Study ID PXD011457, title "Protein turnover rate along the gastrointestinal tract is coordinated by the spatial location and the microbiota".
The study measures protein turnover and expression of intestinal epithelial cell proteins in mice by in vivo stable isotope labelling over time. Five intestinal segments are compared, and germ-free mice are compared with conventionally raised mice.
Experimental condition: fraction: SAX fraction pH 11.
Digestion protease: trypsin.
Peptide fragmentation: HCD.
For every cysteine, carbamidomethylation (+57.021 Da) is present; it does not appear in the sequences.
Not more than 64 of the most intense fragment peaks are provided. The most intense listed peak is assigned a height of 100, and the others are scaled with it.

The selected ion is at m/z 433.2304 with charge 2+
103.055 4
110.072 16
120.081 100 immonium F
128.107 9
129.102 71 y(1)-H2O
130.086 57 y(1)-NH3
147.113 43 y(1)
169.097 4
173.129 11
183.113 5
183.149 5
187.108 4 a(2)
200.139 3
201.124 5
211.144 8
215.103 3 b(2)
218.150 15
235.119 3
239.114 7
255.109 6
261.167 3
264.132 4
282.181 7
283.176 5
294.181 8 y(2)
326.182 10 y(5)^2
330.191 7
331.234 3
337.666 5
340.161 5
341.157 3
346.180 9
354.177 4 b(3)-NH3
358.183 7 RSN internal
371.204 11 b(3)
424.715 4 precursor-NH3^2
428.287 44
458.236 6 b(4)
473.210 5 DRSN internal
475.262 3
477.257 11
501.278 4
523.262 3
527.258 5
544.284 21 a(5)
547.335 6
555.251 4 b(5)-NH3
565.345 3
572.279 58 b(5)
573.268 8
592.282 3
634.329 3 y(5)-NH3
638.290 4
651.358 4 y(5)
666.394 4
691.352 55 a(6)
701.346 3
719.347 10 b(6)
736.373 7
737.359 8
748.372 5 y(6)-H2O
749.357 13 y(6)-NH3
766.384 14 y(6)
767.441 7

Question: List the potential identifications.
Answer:
* VDRSNFK (99%)